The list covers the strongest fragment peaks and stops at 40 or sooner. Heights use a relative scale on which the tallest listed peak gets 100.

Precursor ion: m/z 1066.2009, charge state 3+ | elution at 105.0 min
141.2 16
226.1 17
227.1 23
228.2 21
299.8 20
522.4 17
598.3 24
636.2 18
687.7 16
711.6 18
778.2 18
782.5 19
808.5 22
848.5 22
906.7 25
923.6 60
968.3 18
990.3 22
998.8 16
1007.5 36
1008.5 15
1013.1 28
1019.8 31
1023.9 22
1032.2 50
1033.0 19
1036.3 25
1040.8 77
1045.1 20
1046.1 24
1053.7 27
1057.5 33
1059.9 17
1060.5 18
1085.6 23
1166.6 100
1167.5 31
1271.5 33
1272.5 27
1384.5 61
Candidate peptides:
1. NAALDLIAAADPEAGTALAQAQIAQATNMTDR | low
Observed mass: 3195.581 Da
What each peak is: 522.4 is y4; 636.2 is y5; 808.5 is y7; 1007.5 is y9; 598.3 is b6; 299.8 is b6++; 711.6 is b7; 782.5 is b8; 1060.5 is p-H2O+++; 1008.5 is y9 isotope

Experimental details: The sample under study is from Methylorubrum extorquens PA1. Recorded for this sample: strain: PA1; material: bacterial cells. Digestion was done with trypsin. Spectra were acquired by HCD fragmentation; the instrument was Orbitrap Fusion. Low-resolution MS/MS; allow 0.5 m/z on fragment masses.